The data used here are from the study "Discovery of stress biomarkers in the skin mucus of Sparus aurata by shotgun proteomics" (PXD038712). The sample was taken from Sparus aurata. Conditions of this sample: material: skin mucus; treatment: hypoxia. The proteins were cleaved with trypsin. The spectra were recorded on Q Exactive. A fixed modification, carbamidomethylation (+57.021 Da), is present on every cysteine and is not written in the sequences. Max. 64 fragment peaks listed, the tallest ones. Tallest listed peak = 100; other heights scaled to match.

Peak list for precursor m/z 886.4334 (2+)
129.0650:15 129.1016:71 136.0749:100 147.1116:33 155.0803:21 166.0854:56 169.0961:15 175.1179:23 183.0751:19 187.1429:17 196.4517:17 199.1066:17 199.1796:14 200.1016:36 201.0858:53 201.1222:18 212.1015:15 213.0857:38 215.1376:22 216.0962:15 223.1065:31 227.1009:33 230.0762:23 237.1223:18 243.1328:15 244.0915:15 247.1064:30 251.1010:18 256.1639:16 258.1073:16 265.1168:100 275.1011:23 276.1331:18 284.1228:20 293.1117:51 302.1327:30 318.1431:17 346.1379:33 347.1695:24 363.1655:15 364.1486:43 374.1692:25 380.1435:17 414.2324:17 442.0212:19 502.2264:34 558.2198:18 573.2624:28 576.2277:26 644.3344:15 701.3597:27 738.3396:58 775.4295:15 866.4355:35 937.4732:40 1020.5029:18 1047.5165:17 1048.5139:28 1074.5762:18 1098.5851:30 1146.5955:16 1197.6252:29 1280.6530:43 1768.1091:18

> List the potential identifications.
  EYAETLQAKPEFQAF, probability 99%

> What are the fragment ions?
- immonium Y, 136.0749
- y1, 166.0854
- y2, 237.1223
- a2, 265.1168
- b2-H2O, 275.1011
- int. AET-H2O, 284.1228
- b2, 293.1117
- int. AET, 302.1327
- b3-H2O, 346.1379
- y3-H2O, 347.1695
- b3, 364.1486
- int. PEF, 374.1692
- int. TLQA, 414.2324
- int. PEFQ, 502.2264
- int. PEFQA, 573.2624
- b5-H2O, 576.2277
- y6, 738.3396
- y7, 866.4355
- y8, 937.4732
- y9-H2O, 1047.5165
- y9-NH3, 1048.5139

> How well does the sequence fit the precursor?
By calculation the m/z is 886.4305, which means an error of +3.3 ppm.

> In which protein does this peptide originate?
Apolipoprotein A-II (apoa2, A0A671WM58), residues 106 to 120.